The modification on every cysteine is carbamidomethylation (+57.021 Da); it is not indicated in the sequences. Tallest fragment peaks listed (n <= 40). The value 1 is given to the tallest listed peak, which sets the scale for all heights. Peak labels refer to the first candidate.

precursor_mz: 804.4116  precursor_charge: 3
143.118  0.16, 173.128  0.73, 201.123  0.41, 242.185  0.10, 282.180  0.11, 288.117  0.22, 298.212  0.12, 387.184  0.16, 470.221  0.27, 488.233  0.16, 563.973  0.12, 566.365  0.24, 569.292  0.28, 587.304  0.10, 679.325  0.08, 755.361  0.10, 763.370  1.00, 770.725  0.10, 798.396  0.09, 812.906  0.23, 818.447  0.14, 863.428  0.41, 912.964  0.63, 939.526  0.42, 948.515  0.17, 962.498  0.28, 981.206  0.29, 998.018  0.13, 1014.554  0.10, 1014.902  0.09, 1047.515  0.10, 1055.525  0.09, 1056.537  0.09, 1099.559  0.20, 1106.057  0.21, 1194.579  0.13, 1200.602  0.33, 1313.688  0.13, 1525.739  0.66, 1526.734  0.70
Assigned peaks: 818.447 -> y7 | 1047.515 -> y9 +ND | 1194.579 -> y10 +F | 679.325 -> y11 2+ +Y | 1525.739 -> y13 +PA | 763.370 -> y13 2+ | 812.906 -> y14 2+ +V | 863.428 -> y15 2+ +T | 912.964 -> y16 2+ +V | 962.498 -> y17 2+ +V | 998.018 -> y18 2+ +A | 1055.525 -> y19 2+ +N(deam) | 1106.057 -> y20 2+ +T | 770.725 -> y21 3+ +V | 201.123 -> b2 +TV | 488.233 -> b5 +TN(deam)A | 587.304 -> b6 +V | 470.221 -> b5-H2O | 569.292 -> b6-H2O | 1200.602 -> b12-NH3 | 173.128 -> a2 | 798.396 -> precursor-H2O 3+ | 288.117 -> internal TN(deam)A | 387.184 -> internal VTN(deam)A | 1526.734 -> y13 13C
Best match: TVTN(deam)AVVTVPAYFNDSQRQATK
Match probability: 99%
Formula: C105H167N29O36
Precursor error: +0.0 ppm
Backbone bonds with an ion: 13 of 21
Source protein: Heat shock cognate 71 kDa protein (HSPA8, P11142)
Species: Homo sapiens
Neutral mass: 2410.213 Da

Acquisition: Source species: Homo sapiens. Sample conditions: strain: NB4; material: cells; medium: RPMI-1640; method: label-free nanoLC-MS/MS, Q Exactive, Top10 HCD. Enzymatic digestion was performed using trypsin. Ion dissociation was performed by HCD.